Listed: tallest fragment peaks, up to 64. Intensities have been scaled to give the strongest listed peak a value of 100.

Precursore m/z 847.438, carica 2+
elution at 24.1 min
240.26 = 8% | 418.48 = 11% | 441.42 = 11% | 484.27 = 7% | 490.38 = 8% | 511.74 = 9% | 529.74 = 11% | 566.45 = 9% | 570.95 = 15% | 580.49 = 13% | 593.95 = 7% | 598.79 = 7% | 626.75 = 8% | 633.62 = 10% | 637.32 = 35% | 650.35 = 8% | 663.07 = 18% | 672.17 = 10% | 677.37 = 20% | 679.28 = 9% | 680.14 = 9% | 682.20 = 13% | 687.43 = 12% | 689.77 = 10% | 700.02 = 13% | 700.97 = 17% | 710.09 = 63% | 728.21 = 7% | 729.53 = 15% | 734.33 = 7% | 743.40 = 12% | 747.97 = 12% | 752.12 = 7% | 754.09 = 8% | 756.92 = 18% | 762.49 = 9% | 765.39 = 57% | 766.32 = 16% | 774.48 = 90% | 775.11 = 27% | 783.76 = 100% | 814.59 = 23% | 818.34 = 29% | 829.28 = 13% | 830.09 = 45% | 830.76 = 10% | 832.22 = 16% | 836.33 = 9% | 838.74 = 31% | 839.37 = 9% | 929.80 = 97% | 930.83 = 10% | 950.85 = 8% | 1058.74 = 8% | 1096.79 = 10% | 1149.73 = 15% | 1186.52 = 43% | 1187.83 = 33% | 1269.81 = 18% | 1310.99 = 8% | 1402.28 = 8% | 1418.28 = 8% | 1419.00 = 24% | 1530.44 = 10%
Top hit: M[+15.9949]EFLVEPVPKEGFR (moderate, 75%)
Observed mass: 1692.861 Da
Assignments: 832.22 y7; 929.80 y8; 529.74 y9^2+; 765.39 b6; 1186.52 b10; 593.95 b10^2+; 1058.74 y9 or b9; 838.74 precursor-H2O^2+; 766.32 b6 13C; 930.83 y8 13C

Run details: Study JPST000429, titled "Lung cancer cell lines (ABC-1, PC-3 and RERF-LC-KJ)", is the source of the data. Derived from Homo sapiens. Recorded for this sample: strain: PC-3; material: cells; health: lung adenocarcinoma. Proteins were cut into peptides with trypsin. Peptides were fragmented with CID and the spectra were recorded on LTQ Orbitrap. Fragment tolerance: 0.5 m/z.